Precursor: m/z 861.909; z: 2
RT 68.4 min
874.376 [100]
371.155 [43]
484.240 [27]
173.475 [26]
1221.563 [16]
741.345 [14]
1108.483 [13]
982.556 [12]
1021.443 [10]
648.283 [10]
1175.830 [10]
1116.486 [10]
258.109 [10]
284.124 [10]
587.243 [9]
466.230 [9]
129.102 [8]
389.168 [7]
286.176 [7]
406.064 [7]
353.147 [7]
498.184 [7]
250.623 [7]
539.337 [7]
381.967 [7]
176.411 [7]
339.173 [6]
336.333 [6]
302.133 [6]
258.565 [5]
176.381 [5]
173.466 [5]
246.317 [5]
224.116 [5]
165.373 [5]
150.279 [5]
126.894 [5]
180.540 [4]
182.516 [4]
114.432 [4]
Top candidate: DSVSIISFPEKEQED
Assignment confidence: 0.99
PTMs: none
Elemental formula: C74H115N17O30
Intensity explained: 57%
Bonds covered: 7 of 14
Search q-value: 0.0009
Source protein: Interferon gamma receptor 2 (IFNGR2, P38484)
Protein positions: 318-332
Organism: Homo sapiens
Measured neutral mass: 1721.803 Da
Residues the ladder does not order: D1-V3, P9-E10, K11-D15
Peak assignments: internal EQ = 258.109 | b3-H2O = 284.124 | b3 = 302.133 | b4-H2O = 371.155 | b4 = 389.168 | b5-H2O = 484.240 | y5 = 648.283 | internal PEKEQE = 741.345 | y7 = 874.376 | y8 = 1021.443 | y9 = 1108.483 | y10 = 1221.563

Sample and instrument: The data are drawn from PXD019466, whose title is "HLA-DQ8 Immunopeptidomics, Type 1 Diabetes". The biological source of the sample is Homo sapiens. Sample conditions: material: B lymphoblastoid cells (EBV-transformed), HLA-DQ8 immunopurified peptides; extract: anti-HLA-DQ immunoaffinity, acid elution. No digest: the peptides were measured without adding a protease. Run on Orbitrap Fusion.